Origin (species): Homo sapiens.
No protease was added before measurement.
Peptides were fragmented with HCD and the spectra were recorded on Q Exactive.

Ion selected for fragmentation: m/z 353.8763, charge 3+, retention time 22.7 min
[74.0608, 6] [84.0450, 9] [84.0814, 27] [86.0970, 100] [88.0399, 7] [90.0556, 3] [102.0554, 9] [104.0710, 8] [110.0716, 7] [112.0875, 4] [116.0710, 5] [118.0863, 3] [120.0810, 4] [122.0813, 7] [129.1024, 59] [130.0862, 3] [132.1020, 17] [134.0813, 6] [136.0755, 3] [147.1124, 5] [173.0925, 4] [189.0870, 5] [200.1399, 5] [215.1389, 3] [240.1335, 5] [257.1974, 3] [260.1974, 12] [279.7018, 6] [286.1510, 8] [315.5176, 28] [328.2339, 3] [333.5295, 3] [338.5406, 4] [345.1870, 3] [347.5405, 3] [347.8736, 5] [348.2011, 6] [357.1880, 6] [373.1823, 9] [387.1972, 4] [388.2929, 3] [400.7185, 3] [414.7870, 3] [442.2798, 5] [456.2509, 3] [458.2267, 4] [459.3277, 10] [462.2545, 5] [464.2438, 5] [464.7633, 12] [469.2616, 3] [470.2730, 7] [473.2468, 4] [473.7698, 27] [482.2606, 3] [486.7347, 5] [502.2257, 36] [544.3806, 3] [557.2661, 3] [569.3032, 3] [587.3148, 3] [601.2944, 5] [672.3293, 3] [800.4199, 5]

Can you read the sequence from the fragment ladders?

The 3+ precursor ion, m/z 353.8763, has neutral mass 1058.607 Da.

From a start of water plus a proton (19.018), the y ions read from the C-terminal end:
y1 132.1020: +113.0842 = L/I
y2 260.1974: +128.0954 = K
y3 388.2929: +128.0955 = K
y4 459.3277: +71.0348 = A
Taking the last y ion from MH+ leaves 600.29 = a stretch of undetermined residues

With a proton (1.007) as the starting point, the b ladder from the N-terminus reads:
b2 286.1510: +285.1437 = perhaps E + R, or V + W (order unknown)
b3 387.1972: +101.0462 = T
b4 502.2257: +115.0285 = D
b5 601.2944: +99.0687 = V
b6 672.3293: +71.0349 = A
b7 800.4199: +128.0906 = K
From the final b ion to the whole peptide (MH+ minus water): 241.18 = perhaps K + L/I (order unknown)

Result: [285.1437 Da]TDVAKKL, incomplete where a mass is shown. Leu and Ile weigh the same, so both are written L.

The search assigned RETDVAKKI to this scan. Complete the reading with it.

Gap 285.1437 -> RE (285.144)
Its calculated mass is 1058.608 Da, and the precursor gives 1058.607.

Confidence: 99%
Labelled peaks: imm(T) (74.0608) | imm(E-H2O) (84.0450) | imm(K-NH3) (84.0814) | imm(L/I) (86.0970) | imm(D) (88.0399) | imm(E) (102.0554) | imm(R-NH3) (112.0875) | y1 (132.1020) | internal-AK (200.1399) | internal-KK (257.1974) | y2 (260.1974) | y5++ (279.7018) | b2 (286.1510) | internal-AKK (328.2339) | p-H2O+++ (347.8736) | p-NH3+++ (348.2011) | b3 (387.1972) | y3 (388.2929) | b7++ (400.7185) | b8-NH3++ (456.2509) | y4 (459.3277) | b8++ (464.7633) | b4 (502.2257) | b5 (601.2944) | b6 (672.3293) | b7 (800.4199)